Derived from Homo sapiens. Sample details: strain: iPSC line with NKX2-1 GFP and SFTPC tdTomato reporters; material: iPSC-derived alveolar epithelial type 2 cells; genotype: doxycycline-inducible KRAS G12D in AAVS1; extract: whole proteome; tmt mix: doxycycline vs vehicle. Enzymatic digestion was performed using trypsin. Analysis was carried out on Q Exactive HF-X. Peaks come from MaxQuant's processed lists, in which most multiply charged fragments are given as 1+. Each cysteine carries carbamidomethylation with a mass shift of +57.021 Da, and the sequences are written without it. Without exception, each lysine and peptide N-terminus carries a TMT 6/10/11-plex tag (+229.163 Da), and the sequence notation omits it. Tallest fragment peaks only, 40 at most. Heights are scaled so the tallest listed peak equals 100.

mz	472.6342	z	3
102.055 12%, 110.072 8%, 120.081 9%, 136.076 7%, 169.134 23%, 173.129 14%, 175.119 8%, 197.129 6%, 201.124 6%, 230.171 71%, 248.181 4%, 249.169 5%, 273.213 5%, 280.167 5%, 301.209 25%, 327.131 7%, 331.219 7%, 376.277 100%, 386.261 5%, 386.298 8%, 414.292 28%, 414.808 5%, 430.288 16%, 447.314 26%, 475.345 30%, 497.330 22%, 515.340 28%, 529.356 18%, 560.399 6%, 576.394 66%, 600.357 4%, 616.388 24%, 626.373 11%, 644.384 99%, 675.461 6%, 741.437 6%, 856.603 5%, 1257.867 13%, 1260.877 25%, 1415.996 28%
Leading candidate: AITEPVTVK
Reliability: confident
Modifications: only the fixed ones
Chemical formula: C59[13C]8H116N12[15N]2O18
Calculated mass: 1414.8801 Da
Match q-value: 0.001
Organism: Homo sapiens
Measured neutral mass: 1414.881 Da
Assigned peaks:
mz,ion
102.055,imm. E
169.134,int. PV-CO
173.129,int. VT-CO
197.129,int. PV
201.124,int. VT
230.171,intact tag
273.213,a1
301.209,b1
376.277,y1
386.298,a2
414.292,b2
475.345,y2
497.330,b3-H2O
515.340,b3
576.394,y3
616.388,a4
626.373,b4-H2O
644.384,b4
675.461,y4
741.437,b5